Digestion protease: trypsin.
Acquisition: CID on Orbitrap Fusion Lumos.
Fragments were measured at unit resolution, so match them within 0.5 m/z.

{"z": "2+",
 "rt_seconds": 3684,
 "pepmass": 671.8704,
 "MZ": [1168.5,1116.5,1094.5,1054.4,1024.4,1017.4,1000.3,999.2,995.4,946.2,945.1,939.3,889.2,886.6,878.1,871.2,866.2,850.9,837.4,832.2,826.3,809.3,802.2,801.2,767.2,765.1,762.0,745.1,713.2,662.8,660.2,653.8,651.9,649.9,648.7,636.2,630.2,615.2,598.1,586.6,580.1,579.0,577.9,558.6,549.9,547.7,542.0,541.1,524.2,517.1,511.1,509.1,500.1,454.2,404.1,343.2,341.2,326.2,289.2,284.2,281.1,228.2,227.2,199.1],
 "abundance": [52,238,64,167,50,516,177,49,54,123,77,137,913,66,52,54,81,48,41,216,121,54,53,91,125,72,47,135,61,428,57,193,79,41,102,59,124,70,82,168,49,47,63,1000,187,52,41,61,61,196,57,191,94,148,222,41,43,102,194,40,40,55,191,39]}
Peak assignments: 199.1 -> a_2; 227.2 -> b_2; 289.2 -> y_2; 326.2 -> b_3; 404.1 -> y_3; 454.2 -> b_4; 500.1 -> y_4-NH3 or y_9-H2O^2+; 509.1 -> y_9^2+; 511.1 -> b_5; 517.1 -> y_4; 558.6 -> y_10^2+; 580.1 -> b_6-H2O; 598.1 -> b_6; 615.2 -> y_11^2+; 630.2 -> y_5; 662.8 -> precursor-H2O^2+; 713.2 -> b_7; 745.1 -> y_6; 809.3 -> b_8-NH3; 826.3 -> b_8; 832.2 -> y_7; 871.2 -> y_8-H2O; 889.2 -> y_8; 939.3 -> b_9; 999.2 -> y_9-H2O; 1000.3 -> y_9-NH3; 1017.4 -> y_9; 1054.4 -> b_10; 1116.5 -> y_10; 1168.5 -> b_11
Peptide matches:
1. LLVQGSDLLDNR | confident, 99%
Formula: C57H99N17O20 | Theoretical neutral mass: 1341.7252 Da | Precursor mass error: +0.8 ppm | Share of listed intensity explained: 71% | Bonds covered: 11 of 11 | Neutral mass: 1341.726 Da